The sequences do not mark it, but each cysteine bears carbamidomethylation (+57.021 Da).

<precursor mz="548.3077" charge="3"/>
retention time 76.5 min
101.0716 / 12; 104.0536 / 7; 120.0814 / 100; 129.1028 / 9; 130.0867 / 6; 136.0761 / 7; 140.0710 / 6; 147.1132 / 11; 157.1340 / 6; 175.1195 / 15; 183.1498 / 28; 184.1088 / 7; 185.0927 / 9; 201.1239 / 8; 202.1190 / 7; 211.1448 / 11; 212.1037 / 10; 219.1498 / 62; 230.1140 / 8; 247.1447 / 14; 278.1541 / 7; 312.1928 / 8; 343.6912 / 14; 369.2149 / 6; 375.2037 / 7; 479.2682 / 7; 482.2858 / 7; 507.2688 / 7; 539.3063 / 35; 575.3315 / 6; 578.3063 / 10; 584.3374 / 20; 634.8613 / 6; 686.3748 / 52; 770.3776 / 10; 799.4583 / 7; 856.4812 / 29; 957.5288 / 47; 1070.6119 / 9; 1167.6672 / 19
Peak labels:
| m/z | ion |
|---|---|
| 175.1195 | y1+ |
| 482.2858 | y4+ |
| 539.3063 | y5+ |
| 343.6912 | y6++ |
| 799.4583 | y7+ |
| 856.4812 | y8+ |
| 479.2682 | y9++ |
| 1070.6119 | y10+ |
| 1167.6672 | y11+ |
| 584.3374 | y11++ |
| 634.8613 | y12++ |
| 247.1447 | b2+ |
| 375.2037 | b3+ |
| 575.3315 | y11-H2O++ |
| 219.1498 | a2+ |
| 183.1498 | int. PI-CO |
| 202.1190 | int. QT-CO |
| 211.1448 | int. PI |
| 212.1037 | int. QT-H2O |
| 230.1140 | int. QT |
| 312.1928 | int. TPI |
| 369.2149 | int. PITG |
| 101.0716 | Q immonium |
| 120.0814 | F immonium |
Matches: {"FVQTPITGIFGGHIR": "99%"}
Modified residues: none; Chemical formula: C77H119N21O19; Intensity explained: 68%; Bonds covered: 11 of 14; Order taken from the database: F1-V2, G12-I14

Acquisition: The sample was prepared from Homo sapiens. Sample conditions: material: kidney tissue; method: LC-MS/MS, Q Exactive HF. Fragmentation | HCD.